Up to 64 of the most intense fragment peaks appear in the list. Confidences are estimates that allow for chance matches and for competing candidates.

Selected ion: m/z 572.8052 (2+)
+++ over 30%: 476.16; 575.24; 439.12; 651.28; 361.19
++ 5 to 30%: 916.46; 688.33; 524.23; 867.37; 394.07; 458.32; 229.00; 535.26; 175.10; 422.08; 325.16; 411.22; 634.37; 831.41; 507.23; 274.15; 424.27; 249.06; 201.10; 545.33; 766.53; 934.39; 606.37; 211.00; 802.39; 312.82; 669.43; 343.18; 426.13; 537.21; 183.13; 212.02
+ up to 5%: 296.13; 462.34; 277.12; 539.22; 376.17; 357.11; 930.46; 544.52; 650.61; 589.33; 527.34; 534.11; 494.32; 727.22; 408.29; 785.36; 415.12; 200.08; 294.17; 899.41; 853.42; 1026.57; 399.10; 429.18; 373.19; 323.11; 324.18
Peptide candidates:
* EVNNLVDSVR (99%)
PTMs: none | Elemental formula: C47H81N15O18 | Precursor error: +6.5 ppm | Intensity explained: 58% | Backbone bonds with an ion: 8 of 9 | Protein: Isopentenyl-diphosphate delta-isomerase (Type II), putative (CGC20_14125, A0A3Q8IQB4) | Position in protein: 149-158 | Taxon: Leishmania donovani | Measured neutral mass: 1143.596 Da | Order not shown by the fragments: E1-V2
Assignments: {"175.10": "y1", "201.10": "a2", "211.00": "b2-18", "229.00": "b2", "274.15": "y2", "325.16": "b3-18", "361.19": "y3", "429.18": "a4", "439.12": "b4-18", "476.16": "y4", "575.24": "y5", "651.28": "b6-18", "669.43": "b6", "688.33": "y6", "785.36": "y7-17", "802.39": "y7", "853.42": "b8-18", "899.41": "y8-17", "916.46": "y8"}

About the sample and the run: The sample analysed here came from Leishmania donovani. The sample: strain: HU3; material: promastigote cells; time: mid-logarithmic growth phase; medium: RPMI with 10% fetal bovine serum and hemin. Digestion was done with trypsin. Which instrument? LTQ Orbitrap Velos. Fragment m/z values are accurate only to about 0.5.